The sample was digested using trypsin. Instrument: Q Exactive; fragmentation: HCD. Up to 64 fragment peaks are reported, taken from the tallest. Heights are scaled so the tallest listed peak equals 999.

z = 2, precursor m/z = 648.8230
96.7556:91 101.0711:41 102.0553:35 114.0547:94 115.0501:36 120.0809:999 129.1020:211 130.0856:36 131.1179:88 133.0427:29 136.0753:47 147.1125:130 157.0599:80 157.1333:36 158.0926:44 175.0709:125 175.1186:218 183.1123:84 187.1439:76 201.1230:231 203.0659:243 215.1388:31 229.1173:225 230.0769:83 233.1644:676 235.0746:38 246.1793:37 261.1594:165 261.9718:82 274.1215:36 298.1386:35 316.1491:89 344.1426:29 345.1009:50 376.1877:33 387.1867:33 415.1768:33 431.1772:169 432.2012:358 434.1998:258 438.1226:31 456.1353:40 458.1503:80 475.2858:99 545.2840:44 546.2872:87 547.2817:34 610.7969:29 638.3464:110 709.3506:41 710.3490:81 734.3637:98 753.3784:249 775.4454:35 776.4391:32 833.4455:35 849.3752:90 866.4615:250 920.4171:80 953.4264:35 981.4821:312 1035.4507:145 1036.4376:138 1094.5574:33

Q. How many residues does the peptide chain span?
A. 11 residues in total.

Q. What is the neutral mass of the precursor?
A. The expression (m/z − 1.00728) × 2 evaluates to 1295.631 Da.

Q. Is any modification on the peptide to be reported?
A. None to report.

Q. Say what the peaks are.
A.
147.1125	y1 +K
246.1793	y2 +V
475.2858	y4 +TQ
638.3464	y5 +Y
753.3784	y6 +D
866.4615	y7 +I
981.4821	y8 +D
1094.5574	y9 +I
203.0659	b2 +SD
316.1491	b3 +I
431.1772	b4 +D
129.1020	y1-18
130.0856	y1-17
298.1386	b3-18
175.0709	a2
344.1426	internal DID
101.0711	imm. Q
136.0753	imm. Y

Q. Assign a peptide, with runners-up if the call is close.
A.
  SDIDIDYTQVK (90%)